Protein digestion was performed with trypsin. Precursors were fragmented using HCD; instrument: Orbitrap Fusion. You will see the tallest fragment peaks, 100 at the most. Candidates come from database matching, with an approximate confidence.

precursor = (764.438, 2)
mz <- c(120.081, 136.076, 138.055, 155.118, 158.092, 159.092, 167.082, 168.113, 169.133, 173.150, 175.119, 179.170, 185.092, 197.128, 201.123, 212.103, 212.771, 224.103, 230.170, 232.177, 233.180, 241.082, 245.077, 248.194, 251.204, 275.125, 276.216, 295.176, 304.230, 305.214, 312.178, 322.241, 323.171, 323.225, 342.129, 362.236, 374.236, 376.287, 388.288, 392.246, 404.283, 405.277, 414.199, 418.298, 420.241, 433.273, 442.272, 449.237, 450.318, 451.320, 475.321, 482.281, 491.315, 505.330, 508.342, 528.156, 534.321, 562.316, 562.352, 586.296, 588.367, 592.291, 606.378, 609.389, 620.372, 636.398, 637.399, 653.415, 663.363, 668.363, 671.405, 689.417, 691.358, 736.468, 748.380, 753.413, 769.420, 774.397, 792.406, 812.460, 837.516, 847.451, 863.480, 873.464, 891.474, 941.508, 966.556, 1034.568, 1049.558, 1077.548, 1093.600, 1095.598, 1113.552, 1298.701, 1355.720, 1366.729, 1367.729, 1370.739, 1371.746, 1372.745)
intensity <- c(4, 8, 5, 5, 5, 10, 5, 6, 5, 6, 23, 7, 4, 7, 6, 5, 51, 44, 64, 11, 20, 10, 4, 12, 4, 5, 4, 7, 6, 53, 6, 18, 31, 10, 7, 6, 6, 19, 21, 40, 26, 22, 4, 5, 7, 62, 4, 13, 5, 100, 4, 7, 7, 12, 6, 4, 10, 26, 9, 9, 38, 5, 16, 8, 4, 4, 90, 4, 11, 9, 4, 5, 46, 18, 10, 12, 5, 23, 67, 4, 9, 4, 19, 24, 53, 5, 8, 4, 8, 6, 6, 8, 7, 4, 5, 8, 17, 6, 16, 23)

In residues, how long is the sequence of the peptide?
7 residues long.

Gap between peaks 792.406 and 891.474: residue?
The distance between the peaks is 99.068, which fits the residue mass of valine (V), 99.068.

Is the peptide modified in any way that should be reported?
Yes. Modification(s): a TMTpro tag on the N-terminus and a TMTpro tag on K7.

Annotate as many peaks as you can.
y1 451.320, y2 637.399, y3 736.468, y4 837.516, y5 966.556, y6 1095.598, b1 433.273, b2 562.316, b3 691.358, b4 792.406, b5 891.474, b6 1077.548, y2-NH3 620.372, b4-H2O 774.397, b5-H2O 873.464, a1 405.277, a2 534.321, a3 663.363, a5 863.480, a6 1049.558, imm. W 159.092, whole tag 305.214

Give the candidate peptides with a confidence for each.
[TMTpro]-QEETVWK[TMTpro]
Est. probability: 0.99

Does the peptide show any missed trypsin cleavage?
Zero missed sites.

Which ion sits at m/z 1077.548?
The ion b6 gives the peak at m/z 1077.548; it corresponds to the first 6 residues (QEETVW), charge 1+.